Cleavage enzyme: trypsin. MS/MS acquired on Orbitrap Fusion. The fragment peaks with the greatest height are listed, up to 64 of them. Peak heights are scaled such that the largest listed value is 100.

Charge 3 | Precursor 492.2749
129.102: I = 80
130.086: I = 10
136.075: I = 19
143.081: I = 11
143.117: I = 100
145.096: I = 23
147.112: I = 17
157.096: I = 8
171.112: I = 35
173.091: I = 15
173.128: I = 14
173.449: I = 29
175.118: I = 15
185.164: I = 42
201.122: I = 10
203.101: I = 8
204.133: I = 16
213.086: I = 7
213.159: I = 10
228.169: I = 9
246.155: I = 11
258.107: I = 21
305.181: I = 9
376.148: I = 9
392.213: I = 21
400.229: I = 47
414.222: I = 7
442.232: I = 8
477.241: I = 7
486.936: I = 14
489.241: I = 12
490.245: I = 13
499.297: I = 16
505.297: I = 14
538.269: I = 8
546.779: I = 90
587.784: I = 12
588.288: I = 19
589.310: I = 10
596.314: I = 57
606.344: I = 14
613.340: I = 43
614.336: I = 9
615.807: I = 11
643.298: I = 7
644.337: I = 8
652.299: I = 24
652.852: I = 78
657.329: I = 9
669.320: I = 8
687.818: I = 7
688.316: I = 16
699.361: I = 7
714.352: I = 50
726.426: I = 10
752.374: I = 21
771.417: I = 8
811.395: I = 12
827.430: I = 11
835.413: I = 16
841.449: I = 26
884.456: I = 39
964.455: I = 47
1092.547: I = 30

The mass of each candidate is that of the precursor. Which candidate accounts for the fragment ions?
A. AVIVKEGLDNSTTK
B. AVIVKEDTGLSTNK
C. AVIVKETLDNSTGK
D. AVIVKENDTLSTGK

AVIVKENDTLSTGK, option D.

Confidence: high
Peak annotations:
147.112 → y1
204.133 → y2
305.181 → y3
392.213 → y4
505.297 → y5
606.344 → y6
835.413 → y8
964.455 → y9
1092.547 → y10
546.779 → y10++
596.314 → y11++
652.852 → y12++
171.112 → b2
129.102 → y1-H2O
130.086 → y1-NH3
589.310 → y6-NH3
538.269 → y10-NH3++
644.337 → y12-NH3++
143.117 → a2
173.128 → int LS-CO
185.164 → int VI-CO
201.122 → int LS
213.159 → int VI
228.169 → int VK